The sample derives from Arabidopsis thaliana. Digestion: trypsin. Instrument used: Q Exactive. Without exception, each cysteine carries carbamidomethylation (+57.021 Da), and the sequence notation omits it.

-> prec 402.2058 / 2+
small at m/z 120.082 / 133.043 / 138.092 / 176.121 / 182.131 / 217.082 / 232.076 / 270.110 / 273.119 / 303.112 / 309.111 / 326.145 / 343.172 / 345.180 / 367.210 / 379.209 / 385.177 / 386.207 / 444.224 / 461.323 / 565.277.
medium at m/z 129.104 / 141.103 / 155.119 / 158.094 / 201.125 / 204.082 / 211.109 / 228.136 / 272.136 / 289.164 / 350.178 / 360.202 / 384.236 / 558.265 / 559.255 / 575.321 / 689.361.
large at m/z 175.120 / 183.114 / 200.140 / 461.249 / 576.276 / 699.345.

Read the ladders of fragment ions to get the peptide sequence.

Precursor record: m/z 402.2058 | charge 2+ | neutral mass 802.397 Da.

Starting from water plus a proton (19.018), the y series reads from the C-terminus:
y1 175.120: +156.102 = R
y2 289.164: +114.044 = N
y3 360.202: +71.038 = A
y4 461.249: +101.047 = T
y5 576.276: +115.027 = D
y6 689.361: +113.085 = L/I
How far from the last y ion to MH+? 114.04 = N

The peptide in the match is NLDTANR, at 802.393 Da by calculation. These steps cannot tell L from I.

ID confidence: confident
Labelled peaks: 158.09 -> y1-NH3, 175.12 -> y1, 176.12 -> y1 iso1, 200.14 -> a2, 211.11 -> b2-NH3, 217.08 -> int(DT), 228.14 -> b2, 272.14 -> y2-NH3, 289.16 -> y2, 343.17 -> y3-NH3, 345.18 -> y6++, 360.20 -> y3, 444.22 -> y4-NH3, 461.25 -> y4, 558.27 -> y5-H2O, 559.26 -> y5-NH3, 576.28 -> y5, 689.36 -> y6